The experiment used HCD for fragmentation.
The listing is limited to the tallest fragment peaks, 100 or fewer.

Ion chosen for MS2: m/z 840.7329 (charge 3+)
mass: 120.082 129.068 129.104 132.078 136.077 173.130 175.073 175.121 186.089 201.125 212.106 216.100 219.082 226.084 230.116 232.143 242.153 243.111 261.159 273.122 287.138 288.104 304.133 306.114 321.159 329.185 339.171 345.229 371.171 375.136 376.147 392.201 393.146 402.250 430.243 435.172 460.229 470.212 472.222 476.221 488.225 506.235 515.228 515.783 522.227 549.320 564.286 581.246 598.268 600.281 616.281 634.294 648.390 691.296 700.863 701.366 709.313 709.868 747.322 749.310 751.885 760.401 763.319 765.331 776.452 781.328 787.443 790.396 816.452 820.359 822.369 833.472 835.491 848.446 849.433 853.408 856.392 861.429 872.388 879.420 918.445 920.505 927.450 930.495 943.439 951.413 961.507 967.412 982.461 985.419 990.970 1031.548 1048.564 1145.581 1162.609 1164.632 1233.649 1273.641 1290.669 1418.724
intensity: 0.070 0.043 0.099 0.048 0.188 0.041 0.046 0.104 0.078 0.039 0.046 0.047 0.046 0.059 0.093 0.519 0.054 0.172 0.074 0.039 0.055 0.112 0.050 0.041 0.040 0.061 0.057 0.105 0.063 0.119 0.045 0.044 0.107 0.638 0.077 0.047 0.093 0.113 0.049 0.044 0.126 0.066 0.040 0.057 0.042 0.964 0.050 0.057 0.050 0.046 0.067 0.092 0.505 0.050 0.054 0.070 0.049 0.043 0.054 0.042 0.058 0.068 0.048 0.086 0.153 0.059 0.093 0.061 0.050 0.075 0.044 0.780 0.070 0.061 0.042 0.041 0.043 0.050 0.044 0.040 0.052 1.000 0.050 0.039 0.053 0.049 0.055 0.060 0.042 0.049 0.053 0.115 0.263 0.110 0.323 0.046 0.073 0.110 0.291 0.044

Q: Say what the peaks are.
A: [(175.121, "y1 +R"), (232.143, "y2 +G"), (345.229, "y3 +L"), (402.250, "y4 +G"), (549.320, "y5 +F"), (648.390, "y6 +V"), (776.452, "y7 +Q"), (833.472, "y8 +G"), (920.505, "y9 +S"), (1048.564, "y10 +Q"), (1162.609, "y11 +N"), (1233.649, "y12 +A"), (1290.669, "y13 +G"), (1418.724, "y14 +Q"), (709.868, "y14^2"), (175.073, "b2 +SS"), (306.114, "b3 +M"), (393.146, "b4 +S"), (506.235, "b5 +L"), (634.294, "b6 +Q"), (781.328, "b7 +M(ox)"), (816.452, "y8-NH3"), (515.783, "y10-H2O^2"), (1145.581, "y11-NH3"), (1273.641, "y13-NH3"), (700.863, "y14-H2O^2"), (751.885, "y15-NH3^2"), (861.429, "y17-H2O^2"), (288.104, "b3-H2O"), (375.136, "b4-H2O"), (488.225, "b5-H2O"), (616.281, "b6-H2O"), (763.319, "b7-H2O"), (129.068, "int. GA"), (173.130, "int. SL-CO"), (186.089, "int. QG"), (201.125, "int. SL"), (212.106, "int. TQ-H2O"), (216.100, "int. QS"), (219.082, "int. SM"), (230.116, "int. TQ"), (242.153, "int. LQ"), (243.111, "int. NQ"), (273.122, "int. QSG"), (287.138, "int. TQG"), (329.185, "int. SLQ"), (371.171, "int. QGAN"), (460.229, "int. MSLQ"), (476.221, "int. SLQM(ox)"), (120.082, "imm(F)"), (136.077, "imm(Y)"), (701.366, "y14-H2O^2 iso1")]

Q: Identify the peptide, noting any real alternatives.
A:
- SSMSLQM(ox)GYTQGANQSGQVFGLGR | 0.99